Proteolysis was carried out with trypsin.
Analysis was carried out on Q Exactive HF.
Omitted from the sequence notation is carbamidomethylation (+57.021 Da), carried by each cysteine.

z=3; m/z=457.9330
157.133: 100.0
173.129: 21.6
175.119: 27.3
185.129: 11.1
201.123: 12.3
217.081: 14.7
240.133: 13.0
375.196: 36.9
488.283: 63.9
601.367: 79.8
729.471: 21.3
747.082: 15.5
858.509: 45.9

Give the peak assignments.
157.13	a2
173.13	SL-CO internal
175.12	y1
185.13	b2
201.12	SL internal
217.08	ES internal
375.20	y3
488.28	y4
601.37	y5
858.51	y7

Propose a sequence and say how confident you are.
1. ALESLEKLLAER	very strong, 99%

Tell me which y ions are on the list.
y1, y3, y4, y5 and y7.

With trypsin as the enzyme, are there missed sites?
1, located after K7.

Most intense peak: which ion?
The ion at m/z 157.133 is a2, corresponding to the first 2 residues (AL), charge 1+, minus CO.